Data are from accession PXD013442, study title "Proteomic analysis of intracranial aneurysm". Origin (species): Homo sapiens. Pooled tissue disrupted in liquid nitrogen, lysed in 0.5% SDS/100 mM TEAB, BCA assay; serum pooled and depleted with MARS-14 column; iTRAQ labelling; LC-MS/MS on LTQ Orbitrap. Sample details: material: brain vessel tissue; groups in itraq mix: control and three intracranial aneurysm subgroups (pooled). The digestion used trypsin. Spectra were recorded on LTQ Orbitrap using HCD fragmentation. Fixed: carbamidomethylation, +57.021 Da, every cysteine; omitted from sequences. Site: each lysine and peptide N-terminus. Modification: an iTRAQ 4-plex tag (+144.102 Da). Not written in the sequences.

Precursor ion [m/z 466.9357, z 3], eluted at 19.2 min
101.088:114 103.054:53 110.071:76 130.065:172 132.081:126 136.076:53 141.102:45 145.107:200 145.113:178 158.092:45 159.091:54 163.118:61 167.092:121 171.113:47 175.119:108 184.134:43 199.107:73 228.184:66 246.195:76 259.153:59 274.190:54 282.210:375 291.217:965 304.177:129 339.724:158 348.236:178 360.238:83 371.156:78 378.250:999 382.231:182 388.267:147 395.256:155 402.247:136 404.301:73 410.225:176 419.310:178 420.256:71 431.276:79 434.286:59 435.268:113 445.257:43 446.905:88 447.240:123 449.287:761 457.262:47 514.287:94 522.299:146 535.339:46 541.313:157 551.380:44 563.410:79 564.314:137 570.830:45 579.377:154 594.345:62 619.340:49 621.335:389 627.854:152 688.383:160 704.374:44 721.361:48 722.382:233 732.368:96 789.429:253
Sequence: IHALPTGDASK picked at isotope +1
P(correct): 0.90
Monoisotopic mass: 1396.7918 Da
Bond coverage: 8 of 10
What each peak is: 378.250: y2, 291.217: y1, 449.287: y3, 621.335: y5, 722.382: y6, 410.225: y7 2+, 395.256: b2, 579.377: b4, 564.314: y4, 360.238: y2-H2O, 431.276: y3-H2O, 371.156: int(PTGD), 110.071: imm(H), 199.107: int(PT), 274.190: y1-NH3, 171.113: int(PT-CO), 551.380: a4, 704.374: y6-H2O